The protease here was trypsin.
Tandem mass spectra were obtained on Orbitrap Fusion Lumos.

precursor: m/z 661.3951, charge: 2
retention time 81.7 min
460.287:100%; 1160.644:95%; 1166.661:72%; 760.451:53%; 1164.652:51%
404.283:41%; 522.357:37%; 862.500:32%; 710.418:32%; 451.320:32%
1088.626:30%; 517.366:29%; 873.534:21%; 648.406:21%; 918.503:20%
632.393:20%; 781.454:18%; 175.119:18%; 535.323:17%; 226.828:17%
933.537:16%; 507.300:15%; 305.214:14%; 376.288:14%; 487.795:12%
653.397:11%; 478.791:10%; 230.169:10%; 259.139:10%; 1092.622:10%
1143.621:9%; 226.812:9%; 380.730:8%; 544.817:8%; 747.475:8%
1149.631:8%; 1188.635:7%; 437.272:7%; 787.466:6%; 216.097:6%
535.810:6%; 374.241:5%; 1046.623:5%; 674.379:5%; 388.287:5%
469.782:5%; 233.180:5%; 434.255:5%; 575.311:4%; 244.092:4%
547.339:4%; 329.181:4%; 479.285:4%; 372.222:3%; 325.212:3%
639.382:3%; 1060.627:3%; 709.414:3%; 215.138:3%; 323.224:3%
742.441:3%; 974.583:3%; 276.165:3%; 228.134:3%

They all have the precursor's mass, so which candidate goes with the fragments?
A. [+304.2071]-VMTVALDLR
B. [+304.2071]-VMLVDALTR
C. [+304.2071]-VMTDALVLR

Option B.

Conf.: secure, 99%
Peak identities:
175.119 y1
259.139 y2-NH3
276.165 y2
305.214 intact tag
329.181 y6-NH3^2
372.222 y3-NH3
376.288 a1
404.283 b1
460.287 y4
535.323 b2
575.311 y5
648.406 b3
674.379 y6
747.475 b4
787.466 y7
862.500 b5
918.503 y8
933.537 b6
1046.623 b7